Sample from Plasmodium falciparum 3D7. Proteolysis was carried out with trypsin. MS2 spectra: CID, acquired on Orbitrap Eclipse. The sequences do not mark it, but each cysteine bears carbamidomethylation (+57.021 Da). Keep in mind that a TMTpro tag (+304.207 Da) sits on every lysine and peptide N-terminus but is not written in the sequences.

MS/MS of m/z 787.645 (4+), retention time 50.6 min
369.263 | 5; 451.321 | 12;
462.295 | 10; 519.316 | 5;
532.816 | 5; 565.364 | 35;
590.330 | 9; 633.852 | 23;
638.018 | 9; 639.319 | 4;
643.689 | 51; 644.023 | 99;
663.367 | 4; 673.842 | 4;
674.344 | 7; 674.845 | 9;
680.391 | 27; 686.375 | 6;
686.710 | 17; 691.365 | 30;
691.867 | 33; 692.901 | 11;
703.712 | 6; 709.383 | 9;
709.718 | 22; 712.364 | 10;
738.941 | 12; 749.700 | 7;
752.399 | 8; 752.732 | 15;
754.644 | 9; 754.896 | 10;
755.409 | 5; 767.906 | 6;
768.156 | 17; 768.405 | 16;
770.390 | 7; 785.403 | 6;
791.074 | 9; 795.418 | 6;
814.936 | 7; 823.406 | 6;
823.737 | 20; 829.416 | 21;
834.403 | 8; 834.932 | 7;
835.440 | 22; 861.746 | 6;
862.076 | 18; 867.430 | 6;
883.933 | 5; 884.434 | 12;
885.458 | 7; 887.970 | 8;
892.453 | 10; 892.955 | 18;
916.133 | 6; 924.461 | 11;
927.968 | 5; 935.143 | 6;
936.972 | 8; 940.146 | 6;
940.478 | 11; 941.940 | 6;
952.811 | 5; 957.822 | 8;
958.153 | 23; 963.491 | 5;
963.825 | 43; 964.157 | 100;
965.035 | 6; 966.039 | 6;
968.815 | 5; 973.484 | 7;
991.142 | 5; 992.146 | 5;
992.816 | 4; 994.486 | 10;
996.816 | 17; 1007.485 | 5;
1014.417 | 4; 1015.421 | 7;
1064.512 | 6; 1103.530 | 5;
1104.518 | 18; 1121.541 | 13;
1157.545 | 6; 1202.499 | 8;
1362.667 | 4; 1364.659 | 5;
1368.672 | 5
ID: KGENNDDKDQS[Phospho]EDDNK
Match confidence: 0.99
Modifications: phosphorylation on S11
Elemental formula: C102[13C]28H212N27[15N]8O51P
Matched intensity: 39%
Cleavages seen: 12 of 15
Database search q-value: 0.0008
From protein: Uncharacterized protein (PF3D7_1319400, A0A5K1K826)
Position in protein: 95-110
Protein's organism: Plasmodium falciparum
Residues whose order the peaks leave open: G2-E3, N5-D6, K8-D9
Explained peaks: 644.023 b9+++ iso1 | 643.689 b9+++ | 565.364 y2 | 691.867 b7++ iso1 | 691.365 b7++ | 680.391 y3 | 633.852 b6++ | 892.955 y10-H3PO4++ iso1 | 862.076 b14+++ iso1 | 1121.541 y7-H3PO4 | 451.321 y1 | 924.461 y5 | 892.453 y10-H3PO4++ | 462.295 b3++ | 1202.499 y7-NH3 | 834.932 y9-H3PO4++ | 686.375 b10+++ | 823.406 b13+++ | 795.418 y4 | 965.035 b9++ | 861.746 b14+++ | 883.933 y9++ | 369.263 b1++ | 519.316 b4++ | 663.367 y3-NH3